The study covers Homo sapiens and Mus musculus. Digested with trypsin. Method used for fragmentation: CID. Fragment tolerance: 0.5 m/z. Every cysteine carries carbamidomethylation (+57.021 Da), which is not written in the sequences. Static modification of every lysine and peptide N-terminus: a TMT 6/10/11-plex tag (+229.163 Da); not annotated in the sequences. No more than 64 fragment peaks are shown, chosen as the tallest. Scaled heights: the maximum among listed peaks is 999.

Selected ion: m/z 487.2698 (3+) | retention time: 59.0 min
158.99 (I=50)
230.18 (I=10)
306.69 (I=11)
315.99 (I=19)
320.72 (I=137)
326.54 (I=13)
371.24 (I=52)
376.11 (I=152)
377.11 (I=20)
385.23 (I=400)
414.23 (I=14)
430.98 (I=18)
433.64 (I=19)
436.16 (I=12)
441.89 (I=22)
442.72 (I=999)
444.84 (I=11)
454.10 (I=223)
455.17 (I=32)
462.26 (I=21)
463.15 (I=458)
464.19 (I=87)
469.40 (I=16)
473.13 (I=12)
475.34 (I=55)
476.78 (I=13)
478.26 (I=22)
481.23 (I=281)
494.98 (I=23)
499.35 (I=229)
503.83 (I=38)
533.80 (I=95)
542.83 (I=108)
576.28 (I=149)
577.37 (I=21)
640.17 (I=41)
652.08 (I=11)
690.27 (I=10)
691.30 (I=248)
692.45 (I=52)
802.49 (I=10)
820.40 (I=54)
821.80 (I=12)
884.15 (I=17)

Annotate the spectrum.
[(376.11, "y1 +K"), (463.15, "y2 +S"), (576.28, "y3 +L"), (691.30, "y4 +D"), (820.40, "y5 +E"), (503.83, "y6++ +W"), (454.10, "b2 +SH"), (640.17, "b3 +W"), (320.72, "b3++"), (385.23, "b4++ +E"), (442.72, "b5++ +D"), (499.35, "b6++ +L"), (542.83, "b7++ +S"), (533.80, "b7-H2O++"), (481.23, "precursor-H2O+++"), (158.99, "W immonium"), (377.11, "y1 isotope"), (455.17, "b2 isotope"), (464.19, "y2 isotope"), (577.37, "y3 isotope"), (692.45, "y4 isotope")]

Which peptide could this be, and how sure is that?
SHWEDLSK (prob. 0.99)

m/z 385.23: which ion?
Ion: b4++. m/z: 385.23. Corresponds to the first 4 residues (SHWE), charge 2+.

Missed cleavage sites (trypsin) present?
No missed sites.